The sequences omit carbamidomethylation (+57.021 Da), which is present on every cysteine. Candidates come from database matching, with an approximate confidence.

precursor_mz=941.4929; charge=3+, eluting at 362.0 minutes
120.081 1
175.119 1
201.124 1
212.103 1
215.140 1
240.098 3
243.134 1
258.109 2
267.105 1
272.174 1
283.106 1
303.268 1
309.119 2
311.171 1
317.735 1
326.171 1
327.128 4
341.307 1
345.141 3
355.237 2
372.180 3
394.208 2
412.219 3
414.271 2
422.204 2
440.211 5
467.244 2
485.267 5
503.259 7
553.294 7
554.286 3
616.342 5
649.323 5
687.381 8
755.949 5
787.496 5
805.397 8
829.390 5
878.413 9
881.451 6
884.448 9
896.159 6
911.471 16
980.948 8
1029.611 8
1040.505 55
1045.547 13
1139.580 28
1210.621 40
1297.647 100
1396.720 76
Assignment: EQSILEELLASNVVSAVESHAIGSSPR
Confidence in the match: almost certain
Next best: none
Modified residues: none; Calculated mass: 2821.4458 Da; Error: +3.9 ppm; Explained intensity: 79%; Backbone bonds with an ion: 15 of 26; Measured neutral mass: 2821.457 Da; Order not shown by the fragments: E1-Q2, I4-E7, A10-V13, S19-H20, G23-S25
Ions assigned: 175.119 [y1] | 201.124 [int. SI] | 215.140 [int. LE-CO] | 240.098 [b2-H2O] | 243.134 [int. LE] | 258.109 [b2] | 272.174 [y2] | 327.128 [b3-H2O] | 345.141 [b3] | 440.211 [b4-H2O] | 503.259 [y5] | 553.294 [b5-H2O] | 554.286 [b5-NH3] | 616.342 [y6] | 649.323 [y13 2+] | 687.381 [y7] | 829.390 [b7] | 884.448 [y18 2+] | 911.471 [y9] | 1040.505 [y10] | 1139.580 [y11] | 1210.621 [y12] | 1297.647 [y13] | 1396.720 [y14]

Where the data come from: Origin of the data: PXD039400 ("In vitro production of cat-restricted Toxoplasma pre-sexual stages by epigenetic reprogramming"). Species listed for the study: Homo sapiens and Toxoplasma gondii RH. Sample conditions: strain: RH AP2XII-1 mAID / AP2XI-2 mAID; material: infected human foreskin fibroblast cells; genotype: AP2XII-1 and AP2XI-2 conditional double knockdown (auxin-inducible degron); treatment: indole-3-acetic acid (AP2 depletion); time: 48 h; medium: DMEM with 10% fetal bovine serum. The protease here was trypsin. Acquired on Q Exactive HF.